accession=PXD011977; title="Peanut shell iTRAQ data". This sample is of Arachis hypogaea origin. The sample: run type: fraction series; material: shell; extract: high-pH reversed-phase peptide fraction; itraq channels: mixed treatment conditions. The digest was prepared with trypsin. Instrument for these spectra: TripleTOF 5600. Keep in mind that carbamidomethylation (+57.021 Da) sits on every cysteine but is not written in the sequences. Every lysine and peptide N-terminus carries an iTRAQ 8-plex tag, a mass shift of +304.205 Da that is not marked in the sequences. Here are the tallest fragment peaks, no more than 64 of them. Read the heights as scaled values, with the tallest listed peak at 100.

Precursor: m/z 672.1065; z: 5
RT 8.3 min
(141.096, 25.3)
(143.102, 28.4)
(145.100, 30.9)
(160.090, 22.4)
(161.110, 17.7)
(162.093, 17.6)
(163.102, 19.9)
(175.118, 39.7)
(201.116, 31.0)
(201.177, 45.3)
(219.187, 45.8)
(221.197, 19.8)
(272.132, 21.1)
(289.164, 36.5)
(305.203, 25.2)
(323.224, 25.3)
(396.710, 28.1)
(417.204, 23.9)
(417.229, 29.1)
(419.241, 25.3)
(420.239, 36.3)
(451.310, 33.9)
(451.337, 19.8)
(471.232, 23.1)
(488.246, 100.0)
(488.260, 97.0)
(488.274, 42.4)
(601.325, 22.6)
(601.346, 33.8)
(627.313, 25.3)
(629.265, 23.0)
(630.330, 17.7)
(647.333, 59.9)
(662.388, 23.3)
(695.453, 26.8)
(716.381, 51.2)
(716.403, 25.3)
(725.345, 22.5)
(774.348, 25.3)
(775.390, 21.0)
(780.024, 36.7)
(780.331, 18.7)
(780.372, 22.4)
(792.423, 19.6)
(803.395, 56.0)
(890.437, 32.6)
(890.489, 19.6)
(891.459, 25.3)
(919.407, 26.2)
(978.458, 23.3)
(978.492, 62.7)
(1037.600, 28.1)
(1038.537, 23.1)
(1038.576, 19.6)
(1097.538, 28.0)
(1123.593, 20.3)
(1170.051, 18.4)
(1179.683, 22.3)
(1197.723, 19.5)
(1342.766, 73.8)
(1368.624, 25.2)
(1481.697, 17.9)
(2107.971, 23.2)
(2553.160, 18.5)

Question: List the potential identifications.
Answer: DRTDGEFQDNNLRENNDESSDIAQNR
P(correct): 99%
Also possible: -

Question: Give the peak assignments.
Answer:
175.12  y1
289.16  y2
488.26  y4
601.35  y5
716.38  y6
803.40  y7
890.44  y8
420.24  b1
792.42  b4
396.71  b4++
978.49  b6
627.31  b8++
1368.62  b9
780.02  b17+++
919.41  b21+++
272.13  y2-NH3
471.23  y4-NH3
775.39  b4-NH3

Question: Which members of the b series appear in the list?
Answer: b1, b4, b6, b8, b9, b17 and b21.

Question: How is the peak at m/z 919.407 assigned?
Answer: The peak at m/z 919.407 belongs to b21+++, i.e. the first 21 residues (DRTDGEFQDNNLRENNDESSD), charge 3+.

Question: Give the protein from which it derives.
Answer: RRM domain-containing protein (Ahy_A04g017532, A0A445DBC1), residues 259 to 284.